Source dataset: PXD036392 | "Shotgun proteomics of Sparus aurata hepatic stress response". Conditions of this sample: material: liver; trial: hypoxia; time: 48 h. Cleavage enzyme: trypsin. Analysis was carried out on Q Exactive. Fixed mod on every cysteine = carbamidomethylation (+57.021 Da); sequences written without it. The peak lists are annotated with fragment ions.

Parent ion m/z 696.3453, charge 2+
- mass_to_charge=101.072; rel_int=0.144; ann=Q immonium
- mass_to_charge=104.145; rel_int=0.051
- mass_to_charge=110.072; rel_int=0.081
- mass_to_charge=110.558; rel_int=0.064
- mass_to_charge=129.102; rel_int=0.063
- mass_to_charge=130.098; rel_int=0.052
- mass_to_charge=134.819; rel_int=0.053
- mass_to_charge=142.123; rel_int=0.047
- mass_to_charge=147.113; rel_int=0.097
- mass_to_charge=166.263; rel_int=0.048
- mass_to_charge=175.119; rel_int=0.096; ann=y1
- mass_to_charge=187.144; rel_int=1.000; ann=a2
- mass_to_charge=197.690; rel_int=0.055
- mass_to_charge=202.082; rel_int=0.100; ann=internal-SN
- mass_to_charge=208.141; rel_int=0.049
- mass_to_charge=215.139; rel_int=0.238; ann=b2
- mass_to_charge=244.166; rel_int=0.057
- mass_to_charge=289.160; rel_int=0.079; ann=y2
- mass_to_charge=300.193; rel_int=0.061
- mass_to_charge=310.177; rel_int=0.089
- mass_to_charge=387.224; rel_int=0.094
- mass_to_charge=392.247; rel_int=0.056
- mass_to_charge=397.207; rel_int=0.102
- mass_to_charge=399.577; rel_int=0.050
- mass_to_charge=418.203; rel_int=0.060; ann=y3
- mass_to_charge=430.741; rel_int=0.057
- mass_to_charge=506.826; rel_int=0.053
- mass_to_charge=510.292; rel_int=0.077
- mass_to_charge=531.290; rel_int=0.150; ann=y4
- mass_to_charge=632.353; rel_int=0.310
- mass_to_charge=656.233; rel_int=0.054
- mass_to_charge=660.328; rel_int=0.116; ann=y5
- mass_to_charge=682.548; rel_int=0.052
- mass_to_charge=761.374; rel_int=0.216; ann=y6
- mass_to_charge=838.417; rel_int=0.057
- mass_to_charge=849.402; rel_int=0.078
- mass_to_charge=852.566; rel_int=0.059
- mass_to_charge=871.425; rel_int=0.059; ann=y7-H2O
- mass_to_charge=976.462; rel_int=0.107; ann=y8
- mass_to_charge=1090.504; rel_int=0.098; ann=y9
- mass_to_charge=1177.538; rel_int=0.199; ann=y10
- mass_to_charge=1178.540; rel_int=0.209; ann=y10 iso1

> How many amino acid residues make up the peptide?
It has 12 residues.

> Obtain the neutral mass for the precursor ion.
It comes to 1390.676 Da, via (m/z − 1.00728) × 2.

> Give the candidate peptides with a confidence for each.
TISNSQTELENR, probability 90%

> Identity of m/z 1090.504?
The identity of the m/z 1090.504 peak is y9: the last 9 residues (NSQTELENR), charge 1+.

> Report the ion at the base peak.
At m/z 187.144: a2, corresponding to the first 2 residues (TI), charge 1+, minus CO.

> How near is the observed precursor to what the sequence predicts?
Calc. m/z 696.3417, error +5.2 ppm.